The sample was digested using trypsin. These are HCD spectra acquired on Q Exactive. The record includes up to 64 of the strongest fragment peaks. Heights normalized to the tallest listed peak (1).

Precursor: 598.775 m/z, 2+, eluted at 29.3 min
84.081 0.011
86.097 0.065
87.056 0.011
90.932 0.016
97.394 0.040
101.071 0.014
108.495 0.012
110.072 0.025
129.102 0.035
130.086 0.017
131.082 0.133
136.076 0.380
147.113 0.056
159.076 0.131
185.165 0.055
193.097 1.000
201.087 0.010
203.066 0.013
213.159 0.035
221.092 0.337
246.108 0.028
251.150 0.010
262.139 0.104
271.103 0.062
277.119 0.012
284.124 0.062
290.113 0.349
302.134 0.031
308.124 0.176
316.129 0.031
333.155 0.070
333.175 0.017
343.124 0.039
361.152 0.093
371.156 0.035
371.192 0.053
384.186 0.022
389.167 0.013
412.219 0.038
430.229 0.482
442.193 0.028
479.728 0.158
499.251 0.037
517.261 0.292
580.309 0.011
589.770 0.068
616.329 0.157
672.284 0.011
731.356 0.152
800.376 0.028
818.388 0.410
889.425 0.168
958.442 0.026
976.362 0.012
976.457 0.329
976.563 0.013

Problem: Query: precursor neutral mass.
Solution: The calculation (m/z − 1.00728) × 2 returns 1195.535 Da.

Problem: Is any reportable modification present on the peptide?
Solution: Nope.

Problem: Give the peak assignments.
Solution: 147.113 is y1 +K | 262.139 is y2 +D | 333.175 is y3 +A | 430.229 is y4 +P | 517.261 is y5 +S | 616.329 is y6 +V | 731.356 is y7 +D | 818.388 is y8 +S | 889.425 is y9 +A | 976.457 is y10 +S | 221.092 is b2 +GY | 308.124 is b3 +S | 129.102 is y1-H2O | 130.086 is y1-NH3 | 412.219 is y4-H2O | 499.251 is y5-H2O | 800.376 is y8-H2O | 958.442 is y10-H2O | 479.728 is y10-H2O++ | 290.113 is b3-H2O | 361.152 is b4-H2O | 193.097 is a2 | 589.770 is p-H2O++ | 131.082 is int(SA-CO) | 159.076 is int(SA) | 203.066 is int(SD) | 246.108 is int(SAS) | 284.124 is int(PAD) | 302.134 is int(SDV) | 371.156 is int(SPAD) | 389.167 is int(SDVS) | 84.081 is imm K-NH3 | 136.076 is imm Y

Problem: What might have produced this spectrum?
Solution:
1. GYSASDVSPADK | 99%

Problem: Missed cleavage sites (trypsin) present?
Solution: None were missed.

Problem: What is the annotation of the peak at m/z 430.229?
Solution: The ion observed at m/z 430.229 is y4. It represents the last 4 residues (PADK), charge 1+.